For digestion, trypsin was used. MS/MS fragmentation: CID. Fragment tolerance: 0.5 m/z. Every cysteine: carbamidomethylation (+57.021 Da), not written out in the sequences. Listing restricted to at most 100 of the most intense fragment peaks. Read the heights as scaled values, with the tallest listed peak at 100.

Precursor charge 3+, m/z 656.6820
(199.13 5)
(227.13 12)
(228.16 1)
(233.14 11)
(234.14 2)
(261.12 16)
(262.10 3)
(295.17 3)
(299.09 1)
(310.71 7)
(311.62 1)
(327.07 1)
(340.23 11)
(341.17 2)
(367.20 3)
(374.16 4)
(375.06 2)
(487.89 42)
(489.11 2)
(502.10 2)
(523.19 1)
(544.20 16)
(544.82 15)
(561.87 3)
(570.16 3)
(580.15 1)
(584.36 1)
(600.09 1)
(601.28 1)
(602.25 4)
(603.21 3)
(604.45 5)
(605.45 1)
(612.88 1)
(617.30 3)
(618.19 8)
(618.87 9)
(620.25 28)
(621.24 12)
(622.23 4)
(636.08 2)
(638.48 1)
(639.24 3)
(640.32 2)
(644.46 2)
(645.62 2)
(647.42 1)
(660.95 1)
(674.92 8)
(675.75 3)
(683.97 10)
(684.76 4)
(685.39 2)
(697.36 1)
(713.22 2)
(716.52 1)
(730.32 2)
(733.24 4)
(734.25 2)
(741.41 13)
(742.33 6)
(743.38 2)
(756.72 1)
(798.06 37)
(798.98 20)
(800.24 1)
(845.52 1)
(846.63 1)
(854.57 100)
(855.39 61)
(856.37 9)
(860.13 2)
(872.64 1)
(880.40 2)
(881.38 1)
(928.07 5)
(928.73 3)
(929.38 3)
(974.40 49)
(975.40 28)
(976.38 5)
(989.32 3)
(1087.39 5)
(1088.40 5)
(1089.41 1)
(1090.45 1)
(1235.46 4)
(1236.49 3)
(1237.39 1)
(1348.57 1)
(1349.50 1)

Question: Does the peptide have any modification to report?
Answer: No modifications to list.

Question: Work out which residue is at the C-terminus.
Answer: That is lysine (K).

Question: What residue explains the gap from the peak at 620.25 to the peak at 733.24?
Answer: Taking the difference yields 112.99, in agreement with leucine or isoleucine (L/I), residue mass 113.08.

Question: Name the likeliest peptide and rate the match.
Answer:
  LFIIDYHDAFLPYVNK | firm

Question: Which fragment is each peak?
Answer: 620.25 y5 | 310.71 y5 2+ | 733.24 y6 | 367.20 y6 2+ | 880.40 y7 | 683.97 y11 2+ | 741.41 y12 2+ | 798.06 y13 2+ | 928.07 y15 2+ | 374.16 b3 | 1088.40 b9 | 544.82 b9 2+ | 1235.46 b10 | 618.19 b10 2+ | 233.14 a2 | 261.12 y2 or b2 | 854.57 y14 2+ or b14 2+ | 621.24 y5 M+1 | 734.25 y6 M+1 | 881.38 y7 M+1 | 1089.41 b9 M+1 | 1236.49 b10 M+1